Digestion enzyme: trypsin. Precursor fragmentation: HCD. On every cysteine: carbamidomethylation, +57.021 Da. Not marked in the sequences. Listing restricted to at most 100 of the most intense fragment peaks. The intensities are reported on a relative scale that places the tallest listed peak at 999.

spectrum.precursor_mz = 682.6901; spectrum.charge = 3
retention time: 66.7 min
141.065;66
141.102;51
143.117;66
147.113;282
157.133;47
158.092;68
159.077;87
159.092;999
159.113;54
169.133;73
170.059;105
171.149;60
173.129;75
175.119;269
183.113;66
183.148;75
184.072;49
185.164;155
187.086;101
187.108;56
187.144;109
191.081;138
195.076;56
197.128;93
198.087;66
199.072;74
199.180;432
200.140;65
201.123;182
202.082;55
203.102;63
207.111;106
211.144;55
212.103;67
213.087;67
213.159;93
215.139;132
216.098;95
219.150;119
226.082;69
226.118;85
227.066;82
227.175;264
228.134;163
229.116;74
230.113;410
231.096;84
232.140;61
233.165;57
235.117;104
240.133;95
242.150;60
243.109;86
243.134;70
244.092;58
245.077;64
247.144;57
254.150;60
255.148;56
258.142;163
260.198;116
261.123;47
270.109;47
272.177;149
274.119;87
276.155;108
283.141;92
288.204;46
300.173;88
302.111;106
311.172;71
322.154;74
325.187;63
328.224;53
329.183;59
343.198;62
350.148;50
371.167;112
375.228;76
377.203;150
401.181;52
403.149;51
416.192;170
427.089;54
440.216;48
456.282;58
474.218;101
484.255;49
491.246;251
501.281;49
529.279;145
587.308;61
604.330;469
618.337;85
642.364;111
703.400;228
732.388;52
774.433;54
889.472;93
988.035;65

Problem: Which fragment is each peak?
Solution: y_1 +K (147.113), y_2 +E (276.155), y_3 +T (377.203), y_4 +N (491.246), y_5 +L (604.330), y_6 +V (703.400), y_7 +W (889.472), b_2 +II (227.175), b_3 +T (328.224), b_4 +Q (456.282), b_5 +W (642.364), y_2-H2O (258.142), y_4-NH3 (474.218), y_5-NH3 (587.308), y_6-H2O++ (343.198), a_2 (199.180), int(LNT-H2O) (311.172), int(LNT) (329.183), int(DWV) (401.181), int(GTED) (403.149), int(TQW) (416.192), int(ITQW) (529.279), immonium W (159.092)

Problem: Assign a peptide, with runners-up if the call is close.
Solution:
#1 IITQWIGTEDWVLNTEK 0.99

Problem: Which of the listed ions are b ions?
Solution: b2, b3, b4 and b5.

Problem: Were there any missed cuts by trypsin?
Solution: Missed sites: 0.

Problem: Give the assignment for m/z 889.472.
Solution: m/z 889.472 corresponds to y_7, i.e. the last 7 residues (WVLNTEK), charge 1+.